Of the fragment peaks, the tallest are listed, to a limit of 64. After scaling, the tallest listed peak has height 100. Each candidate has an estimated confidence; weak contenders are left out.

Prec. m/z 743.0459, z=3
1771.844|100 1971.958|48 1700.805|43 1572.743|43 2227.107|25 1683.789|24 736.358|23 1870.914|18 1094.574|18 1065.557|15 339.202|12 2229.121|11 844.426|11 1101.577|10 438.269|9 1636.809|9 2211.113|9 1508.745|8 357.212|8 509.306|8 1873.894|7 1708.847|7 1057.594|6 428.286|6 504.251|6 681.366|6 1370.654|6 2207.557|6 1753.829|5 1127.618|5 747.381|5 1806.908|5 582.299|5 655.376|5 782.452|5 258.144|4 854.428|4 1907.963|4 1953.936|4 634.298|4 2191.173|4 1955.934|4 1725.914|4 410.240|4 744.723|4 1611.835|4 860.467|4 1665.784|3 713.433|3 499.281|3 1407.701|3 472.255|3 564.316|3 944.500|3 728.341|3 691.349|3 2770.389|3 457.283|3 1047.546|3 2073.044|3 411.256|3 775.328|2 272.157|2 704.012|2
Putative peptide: VGVTVAQTTM(ox)EPHLLEAC(cam)VR (confident, 99%)
PTMs: oxidation on M10 and carbamidomethylation on C18; Calculated mass: 2226.1137 Da; Mass error: +1.0 ppm; Bonds covered: 12 of 19; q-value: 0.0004; Protein: Glutamine--tRNA ligase (Qars1, Q8BML9); Protein positions: 539-558; Organism: Mus musculus
Labelled peaks:
634.298 y5
747.381 y6
860.467 y7
1094.574 y9
1370.654 y11
736.358 y12²⁺
1572.743 y13
1700.805 y14
1771.844 y15
1870.914 y16
1971.958 y17
357.212 b4
655.376 b7
1953.936 b18
1407.701 y12-CH4SO
1508.745 y13-CH4SO
1636.809 y14-CH4SO
1683.789 y14-NH3
1753.829 y15-H2O
1806.908 y16-CH4SO
1907.963 y17-CH4SO
339.202 b4-H2O
438.269 b5-H2O
509.306 b6-H2O
2227.107 p
258.144 int. GVT

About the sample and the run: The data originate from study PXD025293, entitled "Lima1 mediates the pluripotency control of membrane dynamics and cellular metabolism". The specimen is from Mus musculus. Recorded for this sample: treatment: proximity-dependent biotinylation of Lima1 interactors; extract: anti-biotin antibody enrichment of biotinylated peptides. Proteins were proteolysed with trypsin. Acquisition instrument: timsTOF Pro. The peak lists were processed by MaxQuant, which moves fragments of known charge to their 1+ m/z.